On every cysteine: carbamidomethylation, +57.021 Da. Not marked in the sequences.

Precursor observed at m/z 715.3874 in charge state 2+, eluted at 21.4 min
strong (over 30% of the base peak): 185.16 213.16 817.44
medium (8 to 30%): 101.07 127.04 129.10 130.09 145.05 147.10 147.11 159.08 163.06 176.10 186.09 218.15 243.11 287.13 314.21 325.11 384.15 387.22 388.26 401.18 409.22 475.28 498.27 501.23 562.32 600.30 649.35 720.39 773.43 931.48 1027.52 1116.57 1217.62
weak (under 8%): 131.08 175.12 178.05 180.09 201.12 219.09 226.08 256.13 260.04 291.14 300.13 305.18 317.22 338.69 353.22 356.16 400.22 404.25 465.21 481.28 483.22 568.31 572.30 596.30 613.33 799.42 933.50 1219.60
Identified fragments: immonium Q = 101.07, y1-H2O = 129.10, y1-NH3 = 130.09, internal TG-CO = 131.08, y1 = 147.11, internal TG = 159.08, a2 = 185.16, internal GQ = 186.09, y2-NH3 = 201.12, b2 = 213.16, y2 = 218.15, internal QN = 243.11, internal PAS = 256.13, internal TGQ = 287.13, internal GQN = 300.13, b3 = 314.21, y3 = 317.22, b4-H2O = 353.22, y4 = 388.26, y9-H2O(2+) = 400.22, internal TGQN = 401.18, y9(2+) = 409.22, y5 = 475.28, b5-H2O = 481.28, internal PASSSA = 501.23, y6 = 562.32, b6-NH3 = 596.30, y13-H2O(2+) = 600.30, b6 = 613.33, y7 = 649.35, y8 = 720.39, y9-H2O = 799.42, y9 = 817.44, y10 = 931.48, y12 = 1116.57, y13 = 1217.62
ID: LVTGQNPASSSAVAK
Assignment confidence: 0.99
Modified residues: none | Calculated monoisotopic mass: 1428.7573 Da | Precursor error: +2.1 ppm | Matched intensity: 75% | Bond coverage: 12 of 14 | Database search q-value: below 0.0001 | Source protein: DJ-1/PfpI domain-containing protein (CHLRE_01g004900v5, A0A2K3E4Y8) | Residues: 205-219 | Protein's organism: Chlamydomonas reinhardtii | Measured neutral mass: 1428.760 Da

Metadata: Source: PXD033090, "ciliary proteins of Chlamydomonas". Material from Chlamydomonas reinhardtii was analysed. Conditions of this sample: strain: 21gr (CC-1690, mt+); genotype: wild type; material: cilia. The protease here was trypsin. How were the spectra acquired? On Q Exactive HF, using HCD.